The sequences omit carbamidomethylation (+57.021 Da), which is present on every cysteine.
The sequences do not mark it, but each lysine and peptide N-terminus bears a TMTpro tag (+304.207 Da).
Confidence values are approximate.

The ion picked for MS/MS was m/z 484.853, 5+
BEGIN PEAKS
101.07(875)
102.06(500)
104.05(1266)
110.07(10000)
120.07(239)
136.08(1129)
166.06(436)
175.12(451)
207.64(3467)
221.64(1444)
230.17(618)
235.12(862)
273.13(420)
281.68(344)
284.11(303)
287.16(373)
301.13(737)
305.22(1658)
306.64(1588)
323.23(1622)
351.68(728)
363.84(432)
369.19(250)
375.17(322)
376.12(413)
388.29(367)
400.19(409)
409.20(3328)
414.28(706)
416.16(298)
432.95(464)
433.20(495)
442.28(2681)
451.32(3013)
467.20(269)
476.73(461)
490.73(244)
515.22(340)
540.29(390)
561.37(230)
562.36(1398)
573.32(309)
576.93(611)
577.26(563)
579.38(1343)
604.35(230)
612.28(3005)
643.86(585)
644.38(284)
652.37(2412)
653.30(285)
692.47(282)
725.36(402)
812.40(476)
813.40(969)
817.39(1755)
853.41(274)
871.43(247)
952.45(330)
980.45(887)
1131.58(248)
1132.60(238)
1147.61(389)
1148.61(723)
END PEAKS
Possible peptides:
  HMEDYHPDRQDIQK - near certain, 99%
PTMs: only the fixed ones
Bond coverage: 9 of 13
Species: Mus musculus
Neutral mass: 2419.229 Da
Peak labels:
mz,ion
110.07,immonium H
409.20,b4(2+)
451.32,y1
612.28,internal PDRQD
442.28,b1
652.37,y8(2+)
817.39,b4
305.22,intact tag
221.64,b1(2+)
562.36,y2-NH3
579.38,y2
104.05,immonium M
136.08,immonium Y
980.45,b5
101.07,immonium Q
235.12,internal HP
301.13,internal YH
351.68,b3(2+)
414.28,a1
576.93,b11(3+)
643.86,y8-NH3(2+)
102.06,immonium E
273.13,internal YH-CO
376.12,internal MED
400.19,b4-H2O(2+)
725.36,internal PDRQDI
287.16,b2(2+)
281.68,y2-NH3(2+)
515.22,internal DRQD
952.45,a5
573.32,b2
416.16,internal DYH
692.47,y3
369.19,internal PDR
490.73,b5(2+)
561.37,y2-H2O

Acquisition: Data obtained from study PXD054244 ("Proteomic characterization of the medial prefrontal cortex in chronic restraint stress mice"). Species: Mus musculus. Sample conditions: material: medial prefrontal cortex. Cleaved with trypsin. MS/MS acquired on Orbitrap Fusion Lumos.